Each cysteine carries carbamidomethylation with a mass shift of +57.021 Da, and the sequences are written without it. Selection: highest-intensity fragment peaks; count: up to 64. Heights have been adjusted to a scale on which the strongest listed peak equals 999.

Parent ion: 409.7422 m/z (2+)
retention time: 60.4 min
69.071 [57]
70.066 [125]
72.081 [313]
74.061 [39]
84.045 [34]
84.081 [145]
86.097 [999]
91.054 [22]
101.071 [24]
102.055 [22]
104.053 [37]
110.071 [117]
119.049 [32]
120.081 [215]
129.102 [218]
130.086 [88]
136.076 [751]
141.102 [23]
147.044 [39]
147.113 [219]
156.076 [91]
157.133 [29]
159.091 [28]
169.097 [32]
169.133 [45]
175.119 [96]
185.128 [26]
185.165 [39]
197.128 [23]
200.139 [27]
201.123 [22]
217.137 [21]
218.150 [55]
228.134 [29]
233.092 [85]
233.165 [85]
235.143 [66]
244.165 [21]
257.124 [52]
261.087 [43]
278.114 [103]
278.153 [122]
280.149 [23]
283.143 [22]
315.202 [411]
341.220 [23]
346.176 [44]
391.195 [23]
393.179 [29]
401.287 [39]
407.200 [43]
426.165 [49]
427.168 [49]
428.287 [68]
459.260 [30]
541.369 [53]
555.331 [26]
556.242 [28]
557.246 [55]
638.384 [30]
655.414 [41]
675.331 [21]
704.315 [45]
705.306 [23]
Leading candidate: YNLLPAK
Assignment confidence: confident
Modifications: none
Error: +0.1 ppm
Share of listed intensity explained: 60%
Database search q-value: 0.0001
Source protein: 2-hydroxyacylsphingosine 1-beta-galactosyltransferase (Ugt8, Q64676)
Species: Mus musculus
Annotated peaks:
69.071 [57] [none]
70.066 [125] [immonium P]
72.081 [313] [none]
74.061 [39] [none]
84.045 [34] [none]
84.081 [145] [immonium K-NH3]
86.097 [999] [immonium L/I]
91.054 [22] [none]
101.071 [24] [none]
102.055 [22] [none]
104.053 [37] [none]
110.071 [117] [none]
119.049 [32] [none]
120.081 [215] [none]
129.102 [218] [y1-H2O]
130.086 [88] [y1-NH3]
136.076 [751] [immonium Y]
141.102 [23] [PA-CO internal]
147.044 [39] [none]
147.113 [219] [y1]
156.076 [91] [none]
157.133 [29] [none]
159.091 [28] [none]
169.097 [32] [PA internal]
169.133 [45] [none]
175.119 [96] [none]
185.128 [26] [none]
185.165 [39] [none]
197.128 [23] [none]
200.139 [27] [y2-H2O]
201.123 [22] [y2-NH3]
217.137 [21] [none]
218.150 [55] [y2]
228.134 [29] [NL internal]
233.092 [85] [none]
233.165 [85] [none]
235.143 [66] [none]
244.165 [21] [none]
257.124 [52] [none]
261.087 [43] [b2-NH3]
278.114 [103] [b2]
278.153 [122] [none]
280.149 [23] [none]
283.143 [22] [none]
315.202 [411] [y3]
341.220 [23] [NLL internal]
346.176 [44] [none]
391.195 [23] [b3]
393.179 [29] [none]
401.287 [39] [none]
407.200 [43] [none]
426.165 [49] [none]
427.168 [49] [none]
428.287 [68] [y4]
459.260 [30] [none]
541.369 [53] [y5]
555.331 [26] [none]
556.242 [28] [none]
557.246 [55] [none]
638.384 [30] [y6-NH3]
655.414 [41] [y6]
675.331 [21] [none]
704.315 [45] [none]
705.306 [23] [none]

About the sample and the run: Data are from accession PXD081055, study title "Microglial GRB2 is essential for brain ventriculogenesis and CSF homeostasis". Taxonomy: Mus musculus. Conditions of this sample: material: whole brain; genotype: wild type (Grb2 fl/fl control). Protease: trypsin. Fragment spectra were generated by HCD and measured on Q Exactive Plus.